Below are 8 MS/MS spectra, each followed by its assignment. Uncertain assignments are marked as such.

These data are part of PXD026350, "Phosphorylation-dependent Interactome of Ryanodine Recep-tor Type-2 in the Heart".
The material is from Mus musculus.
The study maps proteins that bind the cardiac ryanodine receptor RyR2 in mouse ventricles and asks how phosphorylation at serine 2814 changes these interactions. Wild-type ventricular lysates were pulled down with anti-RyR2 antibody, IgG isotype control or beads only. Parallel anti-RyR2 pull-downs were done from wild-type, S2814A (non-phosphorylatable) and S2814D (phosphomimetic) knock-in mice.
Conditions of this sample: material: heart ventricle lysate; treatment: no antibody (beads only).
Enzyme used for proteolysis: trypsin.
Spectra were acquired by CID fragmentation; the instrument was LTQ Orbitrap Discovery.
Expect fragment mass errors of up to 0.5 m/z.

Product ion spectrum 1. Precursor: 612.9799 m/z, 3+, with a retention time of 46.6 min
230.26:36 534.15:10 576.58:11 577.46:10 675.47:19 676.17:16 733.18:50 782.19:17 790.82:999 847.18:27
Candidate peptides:
  (+57.02)-SIDDLEDELYAQKLK [outside chance, 35%]
Precursor neutral mass: 1835.918 Da
Fragment ions:
  230.26 a2
  733.18 y12++
  790.82 y13++
  847.18 y14++

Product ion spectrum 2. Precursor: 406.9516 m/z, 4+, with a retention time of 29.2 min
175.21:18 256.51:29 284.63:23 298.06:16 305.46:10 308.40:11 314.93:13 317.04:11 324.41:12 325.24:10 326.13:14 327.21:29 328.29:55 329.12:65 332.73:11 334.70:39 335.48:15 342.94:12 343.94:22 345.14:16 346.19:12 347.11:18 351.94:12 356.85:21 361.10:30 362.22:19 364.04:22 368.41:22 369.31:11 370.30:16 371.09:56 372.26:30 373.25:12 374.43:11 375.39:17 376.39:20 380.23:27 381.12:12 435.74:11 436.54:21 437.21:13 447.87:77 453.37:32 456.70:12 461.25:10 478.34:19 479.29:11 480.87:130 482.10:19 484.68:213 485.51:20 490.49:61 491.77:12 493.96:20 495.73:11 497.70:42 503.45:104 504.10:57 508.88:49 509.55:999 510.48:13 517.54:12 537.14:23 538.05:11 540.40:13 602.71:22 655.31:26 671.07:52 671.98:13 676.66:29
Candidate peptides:
  (+57.02)-VGQHLQLHDSYDR [outside chance, 35%]
  VGQH(+57.02)LQLHDSYDR [outside chance, 30%]
  VGQHLQLH(+57.02)DSYDR [outside chance, 5%]
Precursor neutral mass: 1623.777 Da
Fragment ions, taking the likeliest candidate:
  655.31 y5

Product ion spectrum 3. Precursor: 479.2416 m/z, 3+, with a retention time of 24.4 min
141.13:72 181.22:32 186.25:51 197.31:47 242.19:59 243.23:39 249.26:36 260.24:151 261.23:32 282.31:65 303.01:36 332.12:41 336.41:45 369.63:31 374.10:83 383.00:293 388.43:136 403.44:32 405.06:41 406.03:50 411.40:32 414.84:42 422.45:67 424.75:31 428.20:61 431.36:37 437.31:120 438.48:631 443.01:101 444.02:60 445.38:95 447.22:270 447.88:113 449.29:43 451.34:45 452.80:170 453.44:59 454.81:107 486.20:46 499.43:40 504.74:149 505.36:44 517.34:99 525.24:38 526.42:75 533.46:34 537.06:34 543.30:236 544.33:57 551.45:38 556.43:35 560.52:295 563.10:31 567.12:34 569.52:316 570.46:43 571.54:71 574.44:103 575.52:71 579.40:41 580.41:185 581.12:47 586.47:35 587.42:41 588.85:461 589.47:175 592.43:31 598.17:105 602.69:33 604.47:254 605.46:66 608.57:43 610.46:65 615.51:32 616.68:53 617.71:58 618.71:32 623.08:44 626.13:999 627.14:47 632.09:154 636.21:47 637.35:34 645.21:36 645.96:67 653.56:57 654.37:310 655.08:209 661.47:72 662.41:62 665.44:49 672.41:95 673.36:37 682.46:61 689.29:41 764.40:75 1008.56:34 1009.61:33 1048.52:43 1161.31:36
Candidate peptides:
  (+57.02)-KLEDEC(+57.02)SELKK [favoured, 65%]
  (+57.02)-KLEDEC(+57.02)SEKLK [outside chance, 10%]
Precursor neutral mass: 1434.703 Da
Fragment ions, taking the likeliest candidate:
  186.25 b1
  383.00 y6++
  388.43 y3
  428.20 b3
  438.48 y7-H2O++
  447.22 y7++
  504.74 y8++
  517.34 y4
  543.30 b4
  544.33 b4 isotope
  560.52 y9-H2O++
  569.52 y9++
  604.47 y5
  605.46 y5 isotope
  626.13 y10++
  654.37 b5-H2O
  672.41 b5
  673.36 b5 isotope
  764.40 y6
  1008.56 y8
  1048.52 b8

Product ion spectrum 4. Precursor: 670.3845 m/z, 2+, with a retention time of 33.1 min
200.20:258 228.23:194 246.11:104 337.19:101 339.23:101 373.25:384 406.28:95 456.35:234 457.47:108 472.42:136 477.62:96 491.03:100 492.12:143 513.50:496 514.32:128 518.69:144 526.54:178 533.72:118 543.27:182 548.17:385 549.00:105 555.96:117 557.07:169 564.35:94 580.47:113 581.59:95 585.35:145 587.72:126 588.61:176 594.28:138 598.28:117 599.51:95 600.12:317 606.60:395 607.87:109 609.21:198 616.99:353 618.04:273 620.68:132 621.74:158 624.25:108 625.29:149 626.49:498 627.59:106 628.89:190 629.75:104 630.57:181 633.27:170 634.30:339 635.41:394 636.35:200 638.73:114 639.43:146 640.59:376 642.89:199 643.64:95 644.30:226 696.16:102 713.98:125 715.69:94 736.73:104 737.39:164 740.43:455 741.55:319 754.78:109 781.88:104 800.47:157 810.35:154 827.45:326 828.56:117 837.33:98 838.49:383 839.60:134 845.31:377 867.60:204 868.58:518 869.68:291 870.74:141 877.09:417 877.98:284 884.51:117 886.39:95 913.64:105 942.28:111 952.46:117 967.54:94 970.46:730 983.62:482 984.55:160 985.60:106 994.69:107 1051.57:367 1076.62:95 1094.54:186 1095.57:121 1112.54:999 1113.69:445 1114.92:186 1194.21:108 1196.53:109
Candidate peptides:
  (+57.02)-AVEDKNIGPLVK [favoured, 70%]
Precursor neutral mass: 1338.754 Da
Fragment ions:
  200.20 a2
  228.23 b2 or y2-H2O
  246.11 y2
  339.23 b3-H2O
  456.35 y4
  472.42 b4
  513.50 y5
  514.32 y5 isotope
  557.07 y10++
  600.12 b5
  606.60 y11++
  626.49 y6
  627.59 y6 isotope
  740.43 y7
  810.35 b7-NH3
  827.45 b7
  828.56 b7 isotope
  868.58 y8
  869.68 y8 isotope
  884.51 b8
  983.62 y9
  984.55 y9 isotope
  1076.62 b10-H2O
  1094.54 b10
  1095.57 b10 isotope
  1112.54 y10
  1113.69 y10 isotope

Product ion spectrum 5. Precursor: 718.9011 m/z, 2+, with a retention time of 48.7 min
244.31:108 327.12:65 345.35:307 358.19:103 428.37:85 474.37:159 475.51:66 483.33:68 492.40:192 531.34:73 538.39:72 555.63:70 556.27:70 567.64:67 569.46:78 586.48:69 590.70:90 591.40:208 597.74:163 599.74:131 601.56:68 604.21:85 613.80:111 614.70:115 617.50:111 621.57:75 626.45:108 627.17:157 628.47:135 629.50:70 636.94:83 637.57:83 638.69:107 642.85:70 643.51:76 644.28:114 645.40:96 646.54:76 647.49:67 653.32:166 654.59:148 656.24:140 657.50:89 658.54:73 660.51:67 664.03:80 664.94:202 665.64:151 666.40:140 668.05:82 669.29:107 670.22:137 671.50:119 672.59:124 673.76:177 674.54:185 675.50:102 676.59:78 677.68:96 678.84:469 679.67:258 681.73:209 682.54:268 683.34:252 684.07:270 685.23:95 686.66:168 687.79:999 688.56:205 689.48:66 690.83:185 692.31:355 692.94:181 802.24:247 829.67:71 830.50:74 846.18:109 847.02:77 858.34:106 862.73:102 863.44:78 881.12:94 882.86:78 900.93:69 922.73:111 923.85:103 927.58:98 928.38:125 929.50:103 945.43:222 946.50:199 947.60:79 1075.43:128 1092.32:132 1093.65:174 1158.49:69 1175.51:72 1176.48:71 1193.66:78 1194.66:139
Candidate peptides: unidentified
Precursor neutral mass: 1435.788 Da

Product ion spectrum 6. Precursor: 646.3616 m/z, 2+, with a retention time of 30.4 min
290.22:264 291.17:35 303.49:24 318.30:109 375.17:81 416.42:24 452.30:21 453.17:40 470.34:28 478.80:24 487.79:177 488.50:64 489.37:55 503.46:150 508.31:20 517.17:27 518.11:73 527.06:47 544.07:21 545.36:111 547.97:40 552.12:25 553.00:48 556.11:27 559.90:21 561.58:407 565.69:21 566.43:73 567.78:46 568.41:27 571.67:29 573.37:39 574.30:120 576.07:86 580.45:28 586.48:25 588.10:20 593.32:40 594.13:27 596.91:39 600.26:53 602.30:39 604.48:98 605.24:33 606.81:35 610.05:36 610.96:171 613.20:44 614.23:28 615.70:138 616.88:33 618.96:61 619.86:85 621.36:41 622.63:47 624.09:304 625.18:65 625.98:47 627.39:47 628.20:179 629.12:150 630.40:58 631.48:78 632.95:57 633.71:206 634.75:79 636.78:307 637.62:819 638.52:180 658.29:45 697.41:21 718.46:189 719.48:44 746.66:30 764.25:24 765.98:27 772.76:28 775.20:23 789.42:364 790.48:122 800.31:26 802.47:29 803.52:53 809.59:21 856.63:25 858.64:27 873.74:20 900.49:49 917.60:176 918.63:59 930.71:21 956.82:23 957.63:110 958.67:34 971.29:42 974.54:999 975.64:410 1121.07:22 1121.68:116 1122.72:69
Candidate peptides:
  (+57.02)-IFGQANTSLKR [probable, 85%]
Precursor neutral mass: 1290.709 Da
Fragment ions:
  290.22 a2
  318.30 b2
  375.17 b3
  416.42 y3
  487.79 y9++
  503.46 y4 or b4
  561.58 y10++
  574.30 b5
  586.48 y5-H2O
  604.48 y5
  637.62 precursor-H2O++
  718.46 y6
  719.48 y6 isotope
  789.42 b7 or y7
  917.60 y8
  918.63 y8 isotope
  957.63 y9-NH3
  958.67 y9-NH3 isotope
  974.54 y9
  975.64 y9 isotope
  1121.68 y10
  1122.72 y10 isotope

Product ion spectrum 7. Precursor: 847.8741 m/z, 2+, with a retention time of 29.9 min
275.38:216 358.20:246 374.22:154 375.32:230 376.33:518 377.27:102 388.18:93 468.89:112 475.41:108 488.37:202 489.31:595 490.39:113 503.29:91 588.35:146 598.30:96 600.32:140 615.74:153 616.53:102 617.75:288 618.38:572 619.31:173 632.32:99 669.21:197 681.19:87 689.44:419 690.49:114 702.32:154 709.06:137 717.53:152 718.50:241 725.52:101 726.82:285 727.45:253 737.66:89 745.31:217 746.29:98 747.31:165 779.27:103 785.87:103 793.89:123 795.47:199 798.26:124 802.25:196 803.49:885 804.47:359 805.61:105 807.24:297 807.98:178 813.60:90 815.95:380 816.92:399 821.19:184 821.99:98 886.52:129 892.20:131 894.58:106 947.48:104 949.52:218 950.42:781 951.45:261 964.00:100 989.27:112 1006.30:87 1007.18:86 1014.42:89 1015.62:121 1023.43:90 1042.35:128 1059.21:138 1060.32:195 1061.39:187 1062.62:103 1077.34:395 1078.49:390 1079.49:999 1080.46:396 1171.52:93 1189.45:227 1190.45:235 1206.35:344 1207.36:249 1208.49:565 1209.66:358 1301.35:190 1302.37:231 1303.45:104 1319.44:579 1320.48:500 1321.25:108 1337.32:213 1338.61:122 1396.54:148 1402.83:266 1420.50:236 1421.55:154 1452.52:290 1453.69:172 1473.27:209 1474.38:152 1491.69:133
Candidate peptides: unidentified
Precursor neutral mass: 1693.734 Da

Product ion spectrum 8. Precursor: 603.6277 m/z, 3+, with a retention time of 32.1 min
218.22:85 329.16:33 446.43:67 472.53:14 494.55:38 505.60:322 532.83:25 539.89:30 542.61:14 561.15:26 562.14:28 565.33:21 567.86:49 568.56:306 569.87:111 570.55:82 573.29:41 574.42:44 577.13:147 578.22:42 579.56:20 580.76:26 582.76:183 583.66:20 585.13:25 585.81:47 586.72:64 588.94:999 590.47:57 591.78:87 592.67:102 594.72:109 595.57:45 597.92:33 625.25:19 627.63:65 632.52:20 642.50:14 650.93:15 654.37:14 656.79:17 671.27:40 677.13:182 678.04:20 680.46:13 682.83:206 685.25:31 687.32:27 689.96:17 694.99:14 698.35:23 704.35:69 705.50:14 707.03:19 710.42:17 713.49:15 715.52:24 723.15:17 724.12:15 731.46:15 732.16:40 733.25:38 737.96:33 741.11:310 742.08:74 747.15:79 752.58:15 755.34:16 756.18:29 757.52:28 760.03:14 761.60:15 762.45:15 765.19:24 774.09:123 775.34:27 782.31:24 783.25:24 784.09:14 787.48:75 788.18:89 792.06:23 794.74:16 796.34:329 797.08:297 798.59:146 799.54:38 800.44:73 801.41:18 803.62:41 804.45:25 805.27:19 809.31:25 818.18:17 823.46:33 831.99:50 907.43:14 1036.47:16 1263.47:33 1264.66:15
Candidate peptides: no peptide assigned
Precursor neutral mass: 1807.861 Da